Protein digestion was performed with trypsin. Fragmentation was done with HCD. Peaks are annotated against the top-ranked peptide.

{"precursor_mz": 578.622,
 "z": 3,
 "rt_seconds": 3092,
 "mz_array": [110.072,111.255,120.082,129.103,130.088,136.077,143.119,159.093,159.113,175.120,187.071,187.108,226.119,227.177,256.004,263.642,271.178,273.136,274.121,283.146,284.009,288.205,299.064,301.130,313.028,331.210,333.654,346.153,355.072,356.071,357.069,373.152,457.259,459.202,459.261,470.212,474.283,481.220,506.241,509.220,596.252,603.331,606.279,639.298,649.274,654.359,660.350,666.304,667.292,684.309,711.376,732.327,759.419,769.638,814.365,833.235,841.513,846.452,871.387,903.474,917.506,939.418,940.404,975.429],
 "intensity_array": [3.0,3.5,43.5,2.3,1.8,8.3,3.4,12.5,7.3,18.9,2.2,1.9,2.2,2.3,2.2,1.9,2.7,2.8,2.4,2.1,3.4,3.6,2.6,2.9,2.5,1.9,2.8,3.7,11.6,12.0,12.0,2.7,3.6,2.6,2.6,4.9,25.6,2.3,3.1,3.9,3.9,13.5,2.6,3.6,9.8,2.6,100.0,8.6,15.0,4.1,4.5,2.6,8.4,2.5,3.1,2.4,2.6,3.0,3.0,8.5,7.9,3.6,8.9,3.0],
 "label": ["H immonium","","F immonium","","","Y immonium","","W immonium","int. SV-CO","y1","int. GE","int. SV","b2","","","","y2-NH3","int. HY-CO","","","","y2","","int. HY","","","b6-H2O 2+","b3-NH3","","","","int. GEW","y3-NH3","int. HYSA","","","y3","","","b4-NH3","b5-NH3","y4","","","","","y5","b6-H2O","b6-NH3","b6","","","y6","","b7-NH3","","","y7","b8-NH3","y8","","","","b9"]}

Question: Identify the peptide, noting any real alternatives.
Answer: QPHYSAFGSVGEWLR
Conf.: 99%
Other contenders: n/a

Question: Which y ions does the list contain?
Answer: y1, y2, y3, y4, y5, y6, y7 and y8.

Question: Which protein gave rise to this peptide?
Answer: Ephrin type-B receptor 4 (EPHB4, P54760), residues 903 to 917.